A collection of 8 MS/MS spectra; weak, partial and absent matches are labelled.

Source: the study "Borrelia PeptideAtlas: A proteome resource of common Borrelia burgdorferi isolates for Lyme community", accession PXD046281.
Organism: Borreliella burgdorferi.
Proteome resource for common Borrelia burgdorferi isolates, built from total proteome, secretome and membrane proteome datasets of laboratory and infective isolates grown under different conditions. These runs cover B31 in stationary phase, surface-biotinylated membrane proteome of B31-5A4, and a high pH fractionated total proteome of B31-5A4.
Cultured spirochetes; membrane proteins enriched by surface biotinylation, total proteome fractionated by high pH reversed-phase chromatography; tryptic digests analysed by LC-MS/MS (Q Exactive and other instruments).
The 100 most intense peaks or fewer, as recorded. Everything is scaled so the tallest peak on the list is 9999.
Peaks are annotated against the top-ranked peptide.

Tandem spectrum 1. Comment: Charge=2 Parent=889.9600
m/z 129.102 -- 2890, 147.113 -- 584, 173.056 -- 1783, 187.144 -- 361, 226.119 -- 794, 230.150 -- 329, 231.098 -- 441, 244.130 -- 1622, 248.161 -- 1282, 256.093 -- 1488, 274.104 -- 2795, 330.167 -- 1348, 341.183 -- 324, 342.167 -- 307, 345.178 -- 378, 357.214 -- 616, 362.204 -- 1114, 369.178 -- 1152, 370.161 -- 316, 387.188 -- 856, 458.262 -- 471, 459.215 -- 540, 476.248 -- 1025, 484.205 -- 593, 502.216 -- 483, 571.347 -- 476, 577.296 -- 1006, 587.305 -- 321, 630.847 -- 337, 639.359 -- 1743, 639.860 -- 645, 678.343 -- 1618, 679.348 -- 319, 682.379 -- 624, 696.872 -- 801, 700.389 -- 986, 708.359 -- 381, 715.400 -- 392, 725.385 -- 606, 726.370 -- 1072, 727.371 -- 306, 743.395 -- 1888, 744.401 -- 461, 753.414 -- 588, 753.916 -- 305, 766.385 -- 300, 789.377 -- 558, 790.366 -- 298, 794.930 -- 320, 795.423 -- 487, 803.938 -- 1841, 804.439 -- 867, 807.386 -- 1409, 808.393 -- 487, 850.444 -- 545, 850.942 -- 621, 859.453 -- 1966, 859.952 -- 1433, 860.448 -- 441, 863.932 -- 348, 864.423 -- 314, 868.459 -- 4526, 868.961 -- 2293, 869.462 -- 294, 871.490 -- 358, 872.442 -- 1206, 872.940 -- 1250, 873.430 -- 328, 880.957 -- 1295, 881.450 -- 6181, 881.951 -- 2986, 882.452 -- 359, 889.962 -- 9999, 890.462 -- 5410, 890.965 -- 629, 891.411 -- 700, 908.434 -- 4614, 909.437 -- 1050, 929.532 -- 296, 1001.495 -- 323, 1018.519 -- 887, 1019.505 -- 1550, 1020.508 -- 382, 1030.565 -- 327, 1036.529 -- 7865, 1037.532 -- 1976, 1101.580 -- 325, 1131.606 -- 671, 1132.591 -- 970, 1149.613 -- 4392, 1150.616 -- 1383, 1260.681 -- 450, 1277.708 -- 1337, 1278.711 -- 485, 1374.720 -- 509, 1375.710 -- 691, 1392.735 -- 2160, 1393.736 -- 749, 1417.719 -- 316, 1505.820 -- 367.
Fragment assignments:
129.102	y1-H2O
147.113	y1
230.150	y2-H2O
231.098	internal TE
244.130	internal DK
248.161	y2
330.167	internal TLD
345.178	y3-NH3
357.214	internal LDK
362.204	y3
458.262	internal TLDK
476.248	y4
577.296	y5
630.847	y11-NH3++
639.359	y11++
639.860	y11++ iso1
678.343	y6
679.348	y6 iso1
696.872	y12++
753.414	y13++
753.916	y13++ iso1
789.377	y7-H2O
790.366	y7-NH3
794.930	y14-H2O++
795.423	y14-NH3++
803.938	y14++
804.439	y14++ iso1
807.386	y7
808.393	y7 iso1
880.957	prec-NH3++
881.450	prec-NH3++ iso1
881.951	prec-NH3++ iso2
882.452	prec-NH3++ iso3
908.434	y8
909.437	y8 iso1
1018.519	y9-H2O
1019.505	y9-NH3
1020.508	y9-NH3 iso1
1036.529	y9
1037.532	y9 iso1
1131.606	y10-H2O
1132.591	y10-NH3
1149.613	y10
1150.616	y10 iso1
1260.681	y11-NH3
1277.708	y11
1278.711	y11 iso1
1374.720	y12-H2O
1375.710	y12-NH3
1392.735	y12
1393.736	y12 iso1
1505.820	y13
What it could be:
#1 (+42.01)-ETLDKIKTETTNNTK at M+1 | 90%
PTMs: acetylation on the N-terminus; Calculated monoisotopic mass: 1776.9105 Da

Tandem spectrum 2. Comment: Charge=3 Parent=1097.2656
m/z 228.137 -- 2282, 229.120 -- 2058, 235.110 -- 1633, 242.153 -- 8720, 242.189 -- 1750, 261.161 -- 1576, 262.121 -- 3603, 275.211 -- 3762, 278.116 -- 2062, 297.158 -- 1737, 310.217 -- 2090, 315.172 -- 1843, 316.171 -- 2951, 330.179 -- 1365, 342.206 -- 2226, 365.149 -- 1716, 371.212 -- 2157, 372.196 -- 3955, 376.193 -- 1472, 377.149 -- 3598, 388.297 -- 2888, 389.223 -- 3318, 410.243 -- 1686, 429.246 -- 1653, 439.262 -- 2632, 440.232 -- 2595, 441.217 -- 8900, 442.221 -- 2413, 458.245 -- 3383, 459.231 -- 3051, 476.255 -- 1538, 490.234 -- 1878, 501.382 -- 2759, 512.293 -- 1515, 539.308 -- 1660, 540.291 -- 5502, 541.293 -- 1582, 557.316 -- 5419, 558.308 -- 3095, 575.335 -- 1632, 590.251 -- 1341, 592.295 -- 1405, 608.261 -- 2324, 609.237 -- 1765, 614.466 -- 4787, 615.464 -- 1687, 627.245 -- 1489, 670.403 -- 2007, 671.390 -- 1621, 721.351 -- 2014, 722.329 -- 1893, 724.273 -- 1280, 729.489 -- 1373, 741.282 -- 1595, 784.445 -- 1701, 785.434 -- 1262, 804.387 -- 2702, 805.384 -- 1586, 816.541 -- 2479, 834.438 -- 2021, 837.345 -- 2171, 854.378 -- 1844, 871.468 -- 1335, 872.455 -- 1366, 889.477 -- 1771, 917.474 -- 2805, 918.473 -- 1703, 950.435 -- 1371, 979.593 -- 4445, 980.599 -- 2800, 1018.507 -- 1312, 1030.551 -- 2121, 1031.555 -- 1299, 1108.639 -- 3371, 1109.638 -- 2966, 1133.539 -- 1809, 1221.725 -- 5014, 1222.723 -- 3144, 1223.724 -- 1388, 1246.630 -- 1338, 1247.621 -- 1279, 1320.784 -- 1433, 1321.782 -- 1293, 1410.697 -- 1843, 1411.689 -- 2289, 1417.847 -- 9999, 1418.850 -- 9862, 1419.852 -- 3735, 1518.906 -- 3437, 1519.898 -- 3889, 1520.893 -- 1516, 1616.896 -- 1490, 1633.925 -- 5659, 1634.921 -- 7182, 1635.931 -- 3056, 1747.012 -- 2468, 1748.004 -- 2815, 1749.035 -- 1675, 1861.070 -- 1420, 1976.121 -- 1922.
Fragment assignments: no ion series assigned
What it could be: unidentified

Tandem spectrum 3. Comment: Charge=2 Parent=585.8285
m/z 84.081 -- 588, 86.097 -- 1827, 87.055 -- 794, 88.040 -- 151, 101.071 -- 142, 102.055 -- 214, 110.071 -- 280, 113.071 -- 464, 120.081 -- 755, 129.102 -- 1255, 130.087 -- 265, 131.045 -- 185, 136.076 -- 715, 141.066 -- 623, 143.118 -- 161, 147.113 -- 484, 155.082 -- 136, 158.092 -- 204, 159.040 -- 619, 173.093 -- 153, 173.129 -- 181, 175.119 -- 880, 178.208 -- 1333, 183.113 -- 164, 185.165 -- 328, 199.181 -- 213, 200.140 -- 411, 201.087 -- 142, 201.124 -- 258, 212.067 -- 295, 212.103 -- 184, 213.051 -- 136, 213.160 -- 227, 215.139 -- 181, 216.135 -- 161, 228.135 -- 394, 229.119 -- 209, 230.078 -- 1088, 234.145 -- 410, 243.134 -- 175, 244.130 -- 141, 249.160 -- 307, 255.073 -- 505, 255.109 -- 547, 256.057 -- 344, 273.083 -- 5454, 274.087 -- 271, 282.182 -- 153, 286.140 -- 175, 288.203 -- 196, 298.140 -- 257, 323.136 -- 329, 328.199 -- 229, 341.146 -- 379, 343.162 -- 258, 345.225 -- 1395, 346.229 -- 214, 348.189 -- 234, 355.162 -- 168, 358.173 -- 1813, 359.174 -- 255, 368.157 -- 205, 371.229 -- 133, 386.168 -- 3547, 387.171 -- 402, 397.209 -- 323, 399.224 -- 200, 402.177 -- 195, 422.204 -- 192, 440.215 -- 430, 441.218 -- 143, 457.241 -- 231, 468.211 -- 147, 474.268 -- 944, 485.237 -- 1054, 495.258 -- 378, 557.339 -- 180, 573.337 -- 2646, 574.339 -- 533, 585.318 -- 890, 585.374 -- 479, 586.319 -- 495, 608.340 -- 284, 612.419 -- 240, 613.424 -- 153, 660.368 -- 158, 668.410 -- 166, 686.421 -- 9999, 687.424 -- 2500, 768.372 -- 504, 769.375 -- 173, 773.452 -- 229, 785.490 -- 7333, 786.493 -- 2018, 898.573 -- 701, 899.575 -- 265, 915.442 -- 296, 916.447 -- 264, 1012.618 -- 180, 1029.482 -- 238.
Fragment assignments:
86.097	imm. L/I
88.040	imm. D
102.055	imm. E
158.092	y1-NH3
175.119	y1
185.165	internal LV-CO
201.124	internal N(+0.98)L-CO
213.160	internal LV
229.119	internal N(+0.98)L
286.140	internal VEG
288.203	y2
328.199	y3-NH3
345.225	y3
346.229	y3 iso1
399.224	internal IVEG
457.241	y4-NH3
474.268	y4
573.337	y5
574.339	y5 iso1
668.410	y6-H2O
686.421	y6
687.424	y6 iso1
785.490	y7
786.493	y7 iso1
898.573	y8
899.575	y8 iso1
What it could be:
#1 (+42.01)-DN(+0.98)LVIVEGIR | 90%
PTMs: acetylation on the N-terminus and deamidation on N2; Calculated monoisotopic mass: 1169.6292 Da

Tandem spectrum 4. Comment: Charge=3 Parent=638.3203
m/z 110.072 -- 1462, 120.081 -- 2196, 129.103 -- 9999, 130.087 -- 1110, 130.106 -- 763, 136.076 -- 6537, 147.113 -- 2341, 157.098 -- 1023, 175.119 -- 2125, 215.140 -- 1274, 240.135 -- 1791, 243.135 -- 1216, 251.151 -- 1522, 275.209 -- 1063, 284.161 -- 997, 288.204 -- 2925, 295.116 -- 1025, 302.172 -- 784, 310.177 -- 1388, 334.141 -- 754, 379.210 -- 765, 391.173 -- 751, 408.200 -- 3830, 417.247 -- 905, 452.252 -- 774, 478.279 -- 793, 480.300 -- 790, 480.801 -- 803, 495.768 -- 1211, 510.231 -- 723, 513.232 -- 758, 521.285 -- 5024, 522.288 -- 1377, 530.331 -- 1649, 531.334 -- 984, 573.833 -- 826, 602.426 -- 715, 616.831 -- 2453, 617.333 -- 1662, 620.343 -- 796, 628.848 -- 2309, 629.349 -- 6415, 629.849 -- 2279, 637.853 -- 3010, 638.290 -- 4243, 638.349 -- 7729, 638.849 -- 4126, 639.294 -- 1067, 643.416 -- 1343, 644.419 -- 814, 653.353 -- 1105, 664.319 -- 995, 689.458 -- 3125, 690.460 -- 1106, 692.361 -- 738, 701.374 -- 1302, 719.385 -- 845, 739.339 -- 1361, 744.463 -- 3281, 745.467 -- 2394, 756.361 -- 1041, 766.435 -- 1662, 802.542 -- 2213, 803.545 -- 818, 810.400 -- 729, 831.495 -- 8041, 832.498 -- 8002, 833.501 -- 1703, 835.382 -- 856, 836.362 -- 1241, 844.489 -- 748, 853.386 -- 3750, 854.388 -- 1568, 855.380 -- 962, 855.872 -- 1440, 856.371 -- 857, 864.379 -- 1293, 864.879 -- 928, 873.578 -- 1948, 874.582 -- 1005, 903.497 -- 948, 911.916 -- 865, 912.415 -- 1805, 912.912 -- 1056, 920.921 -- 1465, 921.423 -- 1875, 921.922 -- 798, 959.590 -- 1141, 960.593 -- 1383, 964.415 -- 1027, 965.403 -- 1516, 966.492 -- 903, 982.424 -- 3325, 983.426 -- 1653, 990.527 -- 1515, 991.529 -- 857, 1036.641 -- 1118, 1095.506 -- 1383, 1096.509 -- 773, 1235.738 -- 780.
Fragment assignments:
110.072	imm. H
136.076	imm. Y
175.119	y1
295.116	b2
391.173	b3-NH3
408.200	b3
521.285	b4
522.288	b4 iso1
629.349	b11-H2O++
629.849	b11-H2O++ iso1
701.374	b6-H2O
719.385	b6
739.339	y6
835.382	y7-H2O
836.362	y7-NH3
853.386	y7
854.388	y7 iso1
855.380	y7 iso2
856.371	y7 iso3
964.415	y8-H2O
965.403	y8-NH3
982.424	y8
983.426	y8 iso1
1095.506	y9
1096.509	y9 iso1
What it could be:
#1 (+42.01)-HN(+0.98)LIPTVIENTGNYER | 99%
PTMs: acetylation on the N-terminus and deamidation on N2; Calculated monoisotopic mass: 1911.9327 Da

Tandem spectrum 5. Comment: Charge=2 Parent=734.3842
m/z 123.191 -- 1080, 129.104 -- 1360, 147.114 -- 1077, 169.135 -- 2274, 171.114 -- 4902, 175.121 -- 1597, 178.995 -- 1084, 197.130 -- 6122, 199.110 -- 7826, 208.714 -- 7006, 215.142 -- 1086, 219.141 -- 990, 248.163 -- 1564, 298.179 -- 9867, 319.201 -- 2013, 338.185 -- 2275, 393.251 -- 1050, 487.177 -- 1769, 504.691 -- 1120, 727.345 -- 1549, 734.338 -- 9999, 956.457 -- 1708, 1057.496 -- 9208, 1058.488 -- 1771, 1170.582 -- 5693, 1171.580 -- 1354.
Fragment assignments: no ion series assigned
What it could be: no reliable match

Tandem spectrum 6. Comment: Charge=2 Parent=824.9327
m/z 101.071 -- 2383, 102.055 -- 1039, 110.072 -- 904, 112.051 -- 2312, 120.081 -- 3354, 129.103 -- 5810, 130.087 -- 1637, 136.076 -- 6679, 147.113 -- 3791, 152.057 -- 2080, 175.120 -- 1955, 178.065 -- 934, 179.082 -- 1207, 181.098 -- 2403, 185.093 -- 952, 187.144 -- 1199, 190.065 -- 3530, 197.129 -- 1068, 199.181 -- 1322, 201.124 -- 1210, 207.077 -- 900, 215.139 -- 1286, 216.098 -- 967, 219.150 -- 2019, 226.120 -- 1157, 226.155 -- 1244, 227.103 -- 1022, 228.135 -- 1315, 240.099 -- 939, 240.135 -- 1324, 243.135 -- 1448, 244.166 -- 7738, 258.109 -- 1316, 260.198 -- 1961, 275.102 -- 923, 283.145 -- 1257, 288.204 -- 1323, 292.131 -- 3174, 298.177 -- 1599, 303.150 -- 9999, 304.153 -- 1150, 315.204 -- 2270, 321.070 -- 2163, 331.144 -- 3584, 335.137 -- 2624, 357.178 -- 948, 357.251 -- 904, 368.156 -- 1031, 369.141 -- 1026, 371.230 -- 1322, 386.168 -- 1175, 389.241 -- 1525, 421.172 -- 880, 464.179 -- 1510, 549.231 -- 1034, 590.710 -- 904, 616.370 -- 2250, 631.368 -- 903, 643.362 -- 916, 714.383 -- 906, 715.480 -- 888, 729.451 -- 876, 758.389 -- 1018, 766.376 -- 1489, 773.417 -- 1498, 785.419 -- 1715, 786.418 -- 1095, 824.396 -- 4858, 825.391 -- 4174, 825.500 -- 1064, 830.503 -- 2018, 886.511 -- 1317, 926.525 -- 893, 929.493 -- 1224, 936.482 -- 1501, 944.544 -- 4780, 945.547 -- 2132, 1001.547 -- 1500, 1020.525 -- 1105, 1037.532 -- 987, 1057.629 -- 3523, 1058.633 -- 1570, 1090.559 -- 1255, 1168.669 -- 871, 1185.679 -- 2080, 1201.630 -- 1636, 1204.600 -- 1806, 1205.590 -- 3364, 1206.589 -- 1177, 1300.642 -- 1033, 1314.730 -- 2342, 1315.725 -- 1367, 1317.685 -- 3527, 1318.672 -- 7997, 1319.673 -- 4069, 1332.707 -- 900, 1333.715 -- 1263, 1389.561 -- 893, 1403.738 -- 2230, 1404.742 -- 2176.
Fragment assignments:
101.071	imm. Q
102.055	imm. E
129.103	y1-H2O
130.087	y1-NH3
136.076	imm. Y
147.113	y1
260.198	y2
357.178	internal NLE
368.156	internal QEQ-H2O
371.230	y3-H2O
386.168	internal QEQ
389.241	y3
616.370	y5
729.451	y6
830.503	y7
926.525	y8-H2O
944.544	y8
945.547	y8 iso1
1057.629	y9
1058.633	y9 iso1
1168.669	y10-NH3
1185.679	y10
1314.730	y11
1315.725	y11 iso1
What it could be:
#1 (+42.01)-YQEQINTLNLELK at M+1 | 65%
#2 (+42.01)-YQ(+0.98)EQINTLNLELK | 35%
The extra dalton could be deamidation or an isotope peak.

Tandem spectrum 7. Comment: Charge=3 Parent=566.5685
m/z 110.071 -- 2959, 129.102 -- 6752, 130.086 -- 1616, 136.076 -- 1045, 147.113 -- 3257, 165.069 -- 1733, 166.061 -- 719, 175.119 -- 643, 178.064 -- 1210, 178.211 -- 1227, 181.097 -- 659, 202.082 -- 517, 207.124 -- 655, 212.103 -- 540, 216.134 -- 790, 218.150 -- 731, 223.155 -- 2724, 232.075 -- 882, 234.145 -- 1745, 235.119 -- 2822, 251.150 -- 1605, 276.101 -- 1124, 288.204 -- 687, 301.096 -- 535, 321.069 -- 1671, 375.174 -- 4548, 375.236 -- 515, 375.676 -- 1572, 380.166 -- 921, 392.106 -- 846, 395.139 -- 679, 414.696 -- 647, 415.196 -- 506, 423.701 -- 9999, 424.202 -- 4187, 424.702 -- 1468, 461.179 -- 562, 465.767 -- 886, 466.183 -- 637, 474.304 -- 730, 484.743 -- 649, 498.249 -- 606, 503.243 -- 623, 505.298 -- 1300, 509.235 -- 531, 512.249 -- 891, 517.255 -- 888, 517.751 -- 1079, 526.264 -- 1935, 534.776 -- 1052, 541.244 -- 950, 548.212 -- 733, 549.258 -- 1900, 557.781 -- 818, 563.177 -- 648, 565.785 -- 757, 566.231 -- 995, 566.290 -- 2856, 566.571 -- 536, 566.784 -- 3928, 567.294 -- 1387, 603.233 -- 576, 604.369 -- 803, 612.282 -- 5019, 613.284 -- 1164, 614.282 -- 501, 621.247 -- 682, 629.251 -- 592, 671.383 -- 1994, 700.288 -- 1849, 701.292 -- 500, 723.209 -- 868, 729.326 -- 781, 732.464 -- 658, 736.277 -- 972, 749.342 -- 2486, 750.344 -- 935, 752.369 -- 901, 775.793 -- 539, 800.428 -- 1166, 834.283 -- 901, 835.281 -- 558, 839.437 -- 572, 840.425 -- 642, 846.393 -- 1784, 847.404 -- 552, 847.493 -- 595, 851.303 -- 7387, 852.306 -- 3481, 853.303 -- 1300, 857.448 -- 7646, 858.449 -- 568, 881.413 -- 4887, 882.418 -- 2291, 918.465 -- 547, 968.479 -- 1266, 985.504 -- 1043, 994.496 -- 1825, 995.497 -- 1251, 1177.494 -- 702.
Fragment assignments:
129.102	y1-H2O
130.086	y1-NH3
136.076	imm. Y
147.113	y1
212.103	b2-CH4SO
216.134	y2-H2O
234.145	y2
276.101	b2
375.174	b3
566.571	prec+++
736.277	y6
834.283	y7-NH3
835.281	y7-NH3 iso1
851.303	y7
852.306	y7 iso1
853.303	y7 iso2
What it could be:
#1 QM(+15.99)VN(+0.98)TQKDTY(+79.97)GTSK | 85%
PTMs: oxidation on M2, deamidation on N4 and phosphorylation on Y10; Calculated monoisotopic mass: 1696.7015 Da

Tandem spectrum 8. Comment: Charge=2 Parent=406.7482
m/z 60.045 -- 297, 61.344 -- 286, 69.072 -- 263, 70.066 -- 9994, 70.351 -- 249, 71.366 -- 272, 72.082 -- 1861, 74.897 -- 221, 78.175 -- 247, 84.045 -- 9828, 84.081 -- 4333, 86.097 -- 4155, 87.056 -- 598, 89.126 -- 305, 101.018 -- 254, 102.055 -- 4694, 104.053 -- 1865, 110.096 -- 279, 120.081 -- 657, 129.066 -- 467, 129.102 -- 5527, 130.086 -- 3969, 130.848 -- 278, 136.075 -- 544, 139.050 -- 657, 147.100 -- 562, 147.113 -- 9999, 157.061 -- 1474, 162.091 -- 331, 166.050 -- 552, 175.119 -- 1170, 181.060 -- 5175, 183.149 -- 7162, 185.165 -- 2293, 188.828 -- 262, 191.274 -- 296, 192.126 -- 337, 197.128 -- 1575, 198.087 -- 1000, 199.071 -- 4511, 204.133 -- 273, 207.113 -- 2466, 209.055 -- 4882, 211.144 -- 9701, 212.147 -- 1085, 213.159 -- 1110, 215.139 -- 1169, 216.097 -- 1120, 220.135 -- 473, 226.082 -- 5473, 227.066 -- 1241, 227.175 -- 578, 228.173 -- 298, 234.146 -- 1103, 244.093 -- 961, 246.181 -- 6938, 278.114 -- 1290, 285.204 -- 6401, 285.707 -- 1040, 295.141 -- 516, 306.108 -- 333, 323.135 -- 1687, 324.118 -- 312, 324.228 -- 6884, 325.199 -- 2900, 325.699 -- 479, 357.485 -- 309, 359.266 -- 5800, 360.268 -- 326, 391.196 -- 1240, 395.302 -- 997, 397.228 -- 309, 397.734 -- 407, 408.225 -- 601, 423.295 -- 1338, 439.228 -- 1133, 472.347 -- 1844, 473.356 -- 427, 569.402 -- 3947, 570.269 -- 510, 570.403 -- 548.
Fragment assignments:
70.066	imm. P
72.082	imm. V
84.045	imm. Q-NH3
84.081	imm. K-NH3
86.097	imm. L/I
129.102	y1-H2O
130.086	y1-NH3
147.113	y1
183.149	internal PL-CO
185.165	internal IV-CO
211.144	internal PL
212.147	internal PL iso1
213.159	internal IV
216.097	a2
226.082	b2-H2O
227.066	b2-NH3
227.175	internal LI
228.173	y2-H2O
244.093	b2
246.181	y2
285.204	y5++
285.707	y5++ iso1
323.135	b3-H2O
324.118	b3-NH3
324.228	internal PLI
359.266	y3
360.268	y3 iso1
423.295	internal PLIV
472.347	y4
473.356	y4 iso1
569.402	y5
570.403	y5 iso1
What it could be:
#1 N(+0.98)QPLIVK | 80%
#2 NQ(+0.98)PLIVK | 20%
The fragments leave the site open.